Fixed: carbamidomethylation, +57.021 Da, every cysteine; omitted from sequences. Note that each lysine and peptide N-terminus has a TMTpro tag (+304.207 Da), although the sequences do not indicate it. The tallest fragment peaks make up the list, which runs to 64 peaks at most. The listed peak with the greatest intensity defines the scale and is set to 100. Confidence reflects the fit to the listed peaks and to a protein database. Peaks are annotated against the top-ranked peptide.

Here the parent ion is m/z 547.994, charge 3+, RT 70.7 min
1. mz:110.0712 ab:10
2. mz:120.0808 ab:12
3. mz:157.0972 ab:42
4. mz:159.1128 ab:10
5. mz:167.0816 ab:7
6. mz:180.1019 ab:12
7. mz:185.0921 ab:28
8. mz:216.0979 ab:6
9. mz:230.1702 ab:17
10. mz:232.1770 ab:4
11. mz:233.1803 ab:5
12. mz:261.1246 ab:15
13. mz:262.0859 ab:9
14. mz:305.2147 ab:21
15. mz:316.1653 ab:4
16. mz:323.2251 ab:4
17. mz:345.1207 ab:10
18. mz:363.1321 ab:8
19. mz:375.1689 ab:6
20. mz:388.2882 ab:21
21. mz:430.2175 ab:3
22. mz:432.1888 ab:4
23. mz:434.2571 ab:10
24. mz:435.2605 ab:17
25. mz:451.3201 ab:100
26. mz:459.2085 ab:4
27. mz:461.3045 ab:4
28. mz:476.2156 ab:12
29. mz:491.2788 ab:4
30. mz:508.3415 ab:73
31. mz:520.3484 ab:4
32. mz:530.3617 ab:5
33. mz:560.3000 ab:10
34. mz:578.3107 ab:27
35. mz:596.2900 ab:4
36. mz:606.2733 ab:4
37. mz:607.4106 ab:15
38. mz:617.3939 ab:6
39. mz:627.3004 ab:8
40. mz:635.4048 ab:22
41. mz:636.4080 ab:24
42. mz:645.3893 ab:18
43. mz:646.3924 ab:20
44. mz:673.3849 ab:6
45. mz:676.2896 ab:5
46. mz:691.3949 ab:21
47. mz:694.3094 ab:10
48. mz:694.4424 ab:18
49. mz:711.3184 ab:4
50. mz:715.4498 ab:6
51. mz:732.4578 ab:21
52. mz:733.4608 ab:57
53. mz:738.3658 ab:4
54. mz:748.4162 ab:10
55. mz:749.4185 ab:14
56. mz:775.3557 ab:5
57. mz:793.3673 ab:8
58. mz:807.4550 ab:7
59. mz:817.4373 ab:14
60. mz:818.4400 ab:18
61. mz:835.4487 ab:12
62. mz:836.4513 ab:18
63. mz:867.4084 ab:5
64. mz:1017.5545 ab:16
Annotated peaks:
m/z 451.3201: y1 +K
m/z 508.3415: y2 +G
m/z 607.4106: y3 +V
m/z 694.4424: y4 +S
m/z 434.2571: b1 +E
m/z 491.2788: b2 +G
m/z 578.3107: b3 +S
m/z 691.3949: b4 +L
m/z 748.4162: b5 +G
m/z 835.4487: b6 +S
m/z 560.3000: b3-18
m/z 673.3849: b4-18
m/z 817.4373: b6-18
m/z 1017.5545: b8-18
m/z 807.4550: a6
m/z 305.2147: tag ion
Peptide call: EGSLGSLSVGK (very high)
Mods: only the fixed ones | Calculated mass: 1640.9594 Da | Share of listed intensity explained: 39% | Bonds covered: 10 of 10 | Protein: Coiled-coil domain containing 136 (Ccdc136, D4AAR7) | Observed mass: 1640.960 Da | Order not shown by the fragments: none

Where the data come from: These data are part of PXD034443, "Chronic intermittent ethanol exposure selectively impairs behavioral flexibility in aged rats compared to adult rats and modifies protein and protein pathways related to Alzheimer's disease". The sample derives from Rattus norvegicus. Hippocampus homogenized in 8 M urea/HEPES by sonication, reduced with TCEP, alkylated with iodoacetamide, trypsin digested; TMTpro labelled, fractionated, phosphopeptides enriched for phospho runs; analysed on Q Exactive HF. Protease: trypsin. Run on Q Exactive HF.